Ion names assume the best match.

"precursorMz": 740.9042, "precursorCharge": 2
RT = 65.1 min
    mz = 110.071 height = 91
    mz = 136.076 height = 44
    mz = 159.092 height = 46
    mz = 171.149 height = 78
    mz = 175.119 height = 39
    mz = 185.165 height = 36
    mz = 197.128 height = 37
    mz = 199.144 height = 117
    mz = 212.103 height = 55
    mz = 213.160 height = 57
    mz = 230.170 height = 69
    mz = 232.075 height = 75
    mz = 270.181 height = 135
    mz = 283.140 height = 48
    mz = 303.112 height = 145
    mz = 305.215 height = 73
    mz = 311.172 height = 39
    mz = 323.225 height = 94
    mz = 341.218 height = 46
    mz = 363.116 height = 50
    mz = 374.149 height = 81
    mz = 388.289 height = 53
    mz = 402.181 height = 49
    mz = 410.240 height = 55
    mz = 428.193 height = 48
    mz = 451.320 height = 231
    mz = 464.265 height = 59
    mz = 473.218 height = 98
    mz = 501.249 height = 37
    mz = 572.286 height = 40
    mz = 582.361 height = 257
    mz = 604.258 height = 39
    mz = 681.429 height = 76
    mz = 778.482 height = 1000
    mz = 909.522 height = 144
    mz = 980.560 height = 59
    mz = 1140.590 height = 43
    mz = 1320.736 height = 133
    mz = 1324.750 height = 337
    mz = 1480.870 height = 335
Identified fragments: 451.320 [y1], 582.361 [y2], 681.429 [y3], 778.482 [y4], 909.522 [y5], 980.560 [y6], 1140.590 [y7], 199.144 [b2], 270.181 [b3], 341.218 [b4], 501.249 [b5], 572.286 [b6], 171.149 [a2], 197.128 [int. PV], 232.075 [int. AC[Carbamidomethyl]], 303.112 [int. AAC[Carbamidomethyl]], 363.116 [int. C[Carbamidomethyl]AM], 374.149 [int. AAC[Carbamidomethyl]A], 402.181 [int. VAAC[Carbamidomethyl]], 305.215 [tag ion]
Best candidate: VVAAC[Carbamidomethyl]AMPVMK[TMTpro], 99%
Molecular formula: C58[13C]7H114N14[15N]2O16S3 | Error: +0.1 ppm | Share of listed intensity explained: 61% | Bonds covered: 9 of 10 | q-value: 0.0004 | Protein: NADH-ubiquinone oxidoreductase 75 kDa subunit, mitochondrial (Ndufs1, Q66HF1) | Protein positions: 88-98 | Protein's organism: Rattus norvegicus | Neutral mass: 1479.794 Da | Order taken from the database: none

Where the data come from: Sample organism: Rattus norvegicus. Recorded for this sample: material: hippocampus; time: young adult (8 weeks old at start); tmt mix: ethanol gavage and water gavage rats; fraction: 6. Digestion was done with trypsin. The measurements were made on Q Exactive HF.